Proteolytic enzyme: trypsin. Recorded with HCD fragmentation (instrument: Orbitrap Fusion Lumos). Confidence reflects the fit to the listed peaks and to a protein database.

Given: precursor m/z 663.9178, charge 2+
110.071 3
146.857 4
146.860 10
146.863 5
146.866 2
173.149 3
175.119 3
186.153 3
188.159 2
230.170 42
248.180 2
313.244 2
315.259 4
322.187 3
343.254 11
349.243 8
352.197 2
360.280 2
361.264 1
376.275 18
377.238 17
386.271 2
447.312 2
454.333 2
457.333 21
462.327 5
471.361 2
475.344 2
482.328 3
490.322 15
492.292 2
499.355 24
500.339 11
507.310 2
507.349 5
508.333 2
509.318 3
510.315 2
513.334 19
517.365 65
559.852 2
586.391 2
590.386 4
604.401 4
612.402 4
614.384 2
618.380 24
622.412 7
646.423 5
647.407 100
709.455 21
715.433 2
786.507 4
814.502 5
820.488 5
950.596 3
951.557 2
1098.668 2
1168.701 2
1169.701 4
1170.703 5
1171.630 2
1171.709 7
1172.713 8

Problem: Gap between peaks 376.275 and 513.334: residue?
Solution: Peak-to-peak difference 137.059; matches histidine (H), residue mass 137.059.

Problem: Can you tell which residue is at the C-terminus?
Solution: That is lysine (K).

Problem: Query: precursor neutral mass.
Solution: M = (m/z − 1.00728) × 2 = 1325.821 Da.

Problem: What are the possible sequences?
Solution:
  (+229.16)-FLQPVHK(+229.16) (0.99)

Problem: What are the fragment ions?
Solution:
| m/z | ion |
|---|---|
| 110.07 | imm H |
| 230.17 | cleaved tag |
| 349.24 | a(1) |
| 376.28 | y(1) |
| 377.24 | b(1) |
| 462.33 | a(2) |
| 490.32 | b(2) |
| 513.33 | y(2) |
| 590.39 | a(3) |
| 612.40 | y(3) |
| 618.38 | b(3) |
| 709.46 | y(4) |
| 715.43 | b(4) |
| 786.51 | a(5) |
| 814.50 | b(5) |
| 820.49 | y(5)-NH3 |
| 950.60 | y(6) |
| 951.56 | b(6) |